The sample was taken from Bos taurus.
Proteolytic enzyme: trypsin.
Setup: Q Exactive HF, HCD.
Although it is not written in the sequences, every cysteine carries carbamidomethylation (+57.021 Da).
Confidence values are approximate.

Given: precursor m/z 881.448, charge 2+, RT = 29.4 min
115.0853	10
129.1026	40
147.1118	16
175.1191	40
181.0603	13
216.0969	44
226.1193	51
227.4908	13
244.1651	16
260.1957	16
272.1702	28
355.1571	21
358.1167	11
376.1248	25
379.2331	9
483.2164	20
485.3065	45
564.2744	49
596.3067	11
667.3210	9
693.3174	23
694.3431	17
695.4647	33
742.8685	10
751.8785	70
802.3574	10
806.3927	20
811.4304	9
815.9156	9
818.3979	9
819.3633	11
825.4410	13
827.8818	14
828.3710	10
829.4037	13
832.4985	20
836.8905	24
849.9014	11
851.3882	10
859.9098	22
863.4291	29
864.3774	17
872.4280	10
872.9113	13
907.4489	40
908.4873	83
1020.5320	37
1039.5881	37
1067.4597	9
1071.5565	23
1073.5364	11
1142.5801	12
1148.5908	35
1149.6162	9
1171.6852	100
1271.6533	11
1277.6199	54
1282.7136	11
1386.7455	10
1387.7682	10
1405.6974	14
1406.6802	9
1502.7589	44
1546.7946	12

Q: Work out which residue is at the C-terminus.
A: Lysine (K)

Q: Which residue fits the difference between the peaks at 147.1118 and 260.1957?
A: gap=113.0839; residue=leucine or isoleucine (L/I); residue mass=113.0841

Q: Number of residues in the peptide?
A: The peptide is 15 residues long.

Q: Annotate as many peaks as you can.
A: y1 +K at 147.1118; y2 +L at 260.1957; y4 +PQ at 485.3065; y7 +HPL at 832.4985; y10 +PEL at 1171.6852; y13 +CSQ at 1546.7946; b2 +SQ at 216.0969; b3 +C at 376.1248; b9 at 1067.4597; y1-H2O at 129.1026; y11-NH3 at 1282.7136; b3-H2O at 358.1167; QPE internal at 355.1571

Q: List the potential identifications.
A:
  SQCSQPELHPLPQLK, probability 99%

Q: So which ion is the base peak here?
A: Ion y10 is the peak at m/z 1171.6852: the last 10 residues (PELHPLPQLK), charge 1+.

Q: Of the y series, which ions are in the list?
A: y1, y2, y4, y7, y10 and y13.

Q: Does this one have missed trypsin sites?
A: No missed sites.

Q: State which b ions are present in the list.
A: b2, b3 and b9.